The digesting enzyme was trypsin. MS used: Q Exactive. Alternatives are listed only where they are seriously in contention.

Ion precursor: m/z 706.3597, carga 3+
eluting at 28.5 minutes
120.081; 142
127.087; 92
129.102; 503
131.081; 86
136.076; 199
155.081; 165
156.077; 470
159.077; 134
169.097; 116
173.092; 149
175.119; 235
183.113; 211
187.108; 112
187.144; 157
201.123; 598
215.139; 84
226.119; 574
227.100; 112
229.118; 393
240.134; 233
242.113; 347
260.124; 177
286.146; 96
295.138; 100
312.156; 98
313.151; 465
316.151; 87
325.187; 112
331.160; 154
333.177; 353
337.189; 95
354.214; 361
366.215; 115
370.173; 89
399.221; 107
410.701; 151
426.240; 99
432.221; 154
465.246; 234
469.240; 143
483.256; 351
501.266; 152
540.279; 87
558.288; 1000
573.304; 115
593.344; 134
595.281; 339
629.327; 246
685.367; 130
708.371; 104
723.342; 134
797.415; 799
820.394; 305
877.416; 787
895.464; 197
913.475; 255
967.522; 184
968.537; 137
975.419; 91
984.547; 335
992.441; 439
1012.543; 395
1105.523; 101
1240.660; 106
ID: IDTSRPGVSVIDGPQYEQR (prob. 0.99)
Modified residues: none
Theoretical neutral mass: 2116.0549 Da
Error: +1.1 ppm
Matched intensity: 36%
Bond coverage: 11 of 18
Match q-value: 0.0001
Source protein: NAD-specific glutamate dehydrogenase (AA0117_g5163, A0A177DJR7)
Residues: 153-171
Specificity: one end was not made by the enzyme
Stretches of unproven order: I1-D2, T3-R5, P6-S9, E17-Q18
Annotated peaks: 175.12 is y(1), 432.22 is y(3), 595.28 is y(4), 723.34 is y(5), 820.39 is y(6), 410.70 is y(6)^2, 877.42 is y(7), 992.44 is y(8), 1105.52 is y(9), 229.12 is b(2), 573.30 is b(5), 913.48 is b(9), 1012.54 is b(10), 1240.66 is b(12), 975.42 is y(8)-17, 312.16 is b(3)-18, 895.46 is b(9)-18, 201.12 is a(2), 984.55 is a(10), 136.08 is immonium Y